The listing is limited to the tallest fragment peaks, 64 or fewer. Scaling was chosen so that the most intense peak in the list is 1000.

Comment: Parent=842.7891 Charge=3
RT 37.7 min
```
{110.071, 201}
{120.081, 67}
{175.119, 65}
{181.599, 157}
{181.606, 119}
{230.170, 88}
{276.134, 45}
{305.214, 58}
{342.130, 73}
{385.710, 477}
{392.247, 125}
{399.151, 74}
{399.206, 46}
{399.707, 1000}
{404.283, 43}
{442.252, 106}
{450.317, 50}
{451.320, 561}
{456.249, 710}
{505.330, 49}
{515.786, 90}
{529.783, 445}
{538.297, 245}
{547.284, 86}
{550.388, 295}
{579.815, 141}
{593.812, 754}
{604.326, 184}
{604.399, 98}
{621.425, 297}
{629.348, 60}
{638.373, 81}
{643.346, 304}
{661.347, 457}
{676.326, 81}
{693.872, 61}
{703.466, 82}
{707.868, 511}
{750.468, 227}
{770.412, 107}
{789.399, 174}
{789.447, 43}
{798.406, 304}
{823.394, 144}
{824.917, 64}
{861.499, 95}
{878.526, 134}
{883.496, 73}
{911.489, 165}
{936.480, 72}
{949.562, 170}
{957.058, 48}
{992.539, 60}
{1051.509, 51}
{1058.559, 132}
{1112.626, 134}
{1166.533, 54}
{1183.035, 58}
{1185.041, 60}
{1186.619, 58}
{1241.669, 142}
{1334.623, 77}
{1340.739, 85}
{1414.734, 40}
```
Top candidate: (tmtpro)-SPDGHLFQVEYAQEAVK(tmtpro) - 0.99
Mods: a TMTpro tag on the N-terminus and a TMTpro tag on K17
Molecular formula: C102[13C]14H178N24[15N]4O34
Theoretical neutral mass: 2525.3411 Da
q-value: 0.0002
Peptide ends: one end was not made by the enzyme
Matched peaks: 110.07 (Imm-H) | 120.08 (Imm-F) | 276.13 (int(FQ)) | 305.21 (whole tag) | 392.25 (b1) | 399.71 (b5^2+) | 451.32 (y1) | 456.25 (b6^2+) | 529.78 (b7^2+) | 550.39 (y2) | 593.81 (b8^2+) | 604.33 (b3) | 604.40 (y3-NH3) | 621.43 (y3) | 643.35 (b9^2+) | 661.35 (b4) | 707.87 (b10^2+) | 750.47 (y4) | 770.41 (a5) | 789.40 (b11^2+) | 798.41 (b5) | 824.92 (b12^2+) | 861.50 (y5-NH3) | 878.53 (y5) | 883.50 (a6) | 911.49 (b6) | 949.56 (y6) | 1058.56 (b7) | 1112.63 (y7) | 1186.62 (b8) | 1241.67 (y8) | 1340.74 (y9) | 1414.73 (b10)

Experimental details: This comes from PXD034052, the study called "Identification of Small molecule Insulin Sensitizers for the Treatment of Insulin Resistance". The origin of the sample is Mus musculus. Sample details: multiplex: pooled TMTpro-16plex channels of mixed experimental conditions. The proteins were cleaved with trypsin. Instrument: Orbitrap Eclipse, HCD.